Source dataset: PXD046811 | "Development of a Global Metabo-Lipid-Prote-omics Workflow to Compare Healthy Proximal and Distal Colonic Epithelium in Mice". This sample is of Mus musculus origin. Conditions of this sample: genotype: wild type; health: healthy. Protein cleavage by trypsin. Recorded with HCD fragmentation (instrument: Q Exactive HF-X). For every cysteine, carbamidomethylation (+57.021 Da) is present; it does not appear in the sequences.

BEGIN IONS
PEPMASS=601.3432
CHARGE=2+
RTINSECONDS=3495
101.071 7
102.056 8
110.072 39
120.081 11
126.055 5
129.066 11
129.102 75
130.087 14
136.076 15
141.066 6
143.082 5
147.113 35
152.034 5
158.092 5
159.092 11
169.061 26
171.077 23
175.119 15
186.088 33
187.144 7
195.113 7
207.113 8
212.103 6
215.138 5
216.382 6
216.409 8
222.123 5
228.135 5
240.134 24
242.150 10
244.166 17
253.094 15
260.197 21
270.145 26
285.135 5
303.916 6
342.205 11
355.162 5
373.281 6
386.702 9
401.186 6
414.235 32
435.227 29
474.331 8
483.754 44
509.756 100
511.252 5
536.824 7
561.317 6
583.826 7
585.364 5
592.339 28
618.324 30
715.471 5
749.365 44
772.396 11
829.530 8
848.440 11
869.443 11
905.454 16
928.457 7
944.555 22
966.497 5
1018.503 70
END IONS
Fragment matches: y1 +K 147.11, y2 +L 260.20, y3 +L 373.28, y4 +T 474.33, y6 +IQ 715.47, y7 +N 829.53, y8 +D 944.56, y9++ +K 536.82, y1-H2O 129.10, y1-NH3 130.09, y5-NH3 585.36, b2-H2O 240.13, b3-H2O 355.16, a1 102.06, parent-H2O++ 592.34, Imm-Q 101.07
Shortlist:
1. EKDNIQTLLK	near certain
Modifications: none | Chemical formula: C52H92N14O18 | Calculated monoisotopic mass: 1200.6714 Da | Precursor error: +0.4 ppm | Cleavages seen: 8 of 9 | Order taken from the database: I5-Q6